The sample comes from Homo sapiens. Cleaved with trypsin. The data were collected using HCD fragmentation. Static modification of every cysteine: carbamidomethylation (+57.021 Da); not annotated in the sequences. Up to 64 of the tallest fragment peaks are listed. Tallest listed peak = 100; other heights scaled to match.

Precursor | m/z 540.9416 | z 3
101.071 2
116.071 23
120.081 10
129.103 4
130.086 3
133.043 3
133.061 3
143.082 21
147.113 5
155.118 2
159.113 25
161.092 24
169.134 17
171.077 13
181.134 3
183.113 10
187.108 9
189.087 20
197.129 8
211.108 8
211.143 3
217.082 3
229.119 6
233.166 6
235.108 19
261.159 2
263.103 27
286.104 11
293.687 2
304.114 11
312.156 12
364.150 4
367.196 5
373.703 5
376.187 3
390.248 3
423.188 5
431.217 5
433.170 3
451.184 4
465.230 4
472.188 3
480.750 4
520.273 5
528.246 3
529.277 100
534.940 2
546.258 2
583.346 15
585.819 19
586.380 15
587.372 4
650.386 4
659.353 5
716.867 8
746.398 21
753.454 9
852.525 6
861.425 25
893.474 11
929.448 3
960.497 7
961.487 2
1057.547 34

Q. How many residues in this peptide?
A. 14 amino acid residues.

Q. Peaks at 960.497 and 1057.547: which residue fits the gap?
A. A residue mass of 97.053, that of proline (P), matches the observed gap of 97.050.

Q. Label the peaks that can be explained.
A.
| m/z | ion |
|---|---|
| 147.11 | y1 |
| 390.25 | y3 |
| 293.69 | y5++ |
| 746.40 | y6 |
| 373.70 | y6++ |
| 861.43 | y7 |
| 431.22 | y7++ |
| 960.50 | y8 |
| 480.75 | y8++ |
| 1057.55 | y9 |
| 529.28 | y9++ |
| 585.82 | y10++ |
| 659.35 | y11++ |
| 716.87 | y12++ |
| 189.09 | b2 |
| 304.11 | b3 |
| 451.18 | b4 |
| 129.10 | y1-H2O |
| 130.09 | y1-NH3 |
| 520.27 | y9-H2O++ |
| 171.08 | b2-H2O |
| 286.10 | b3-H2O |
| 433.17 | b4-H2O |
| 546.26 | b5-H2O |
| 161.09 | a2 |
| 423.19 | a4 |
| 534.94 | p-H2O+++ |
| 169.13 | int PV-CO |
| 197.13 | int PV |
| 211.14 | int LP |
| 217.08 | int TD |
| 233.17 | int FL-CO |
| 235.11 | int DF-CO |
| 261.16 | int FL |
| 263.10 | int DF |
| 312.16 | int PVD |
| 364.15 | int TDF |
| 376.19 | int DFL |
| 472.19 | int PVDC |
| 120.08 | Imm-F |
| 133.04 | Imm-C(cam) |

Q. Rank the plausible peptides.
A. STDFLPVDCPVRSK
Confidence in the match: almost certain, 99%

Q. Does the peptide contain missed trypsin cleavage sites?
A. 1, located after R12.

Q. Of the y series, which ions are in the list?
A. y1, y3, y5, y6, y7, y8, y9, y10, y11 and y12.

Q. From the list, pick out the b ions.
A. b2, b3 and b4.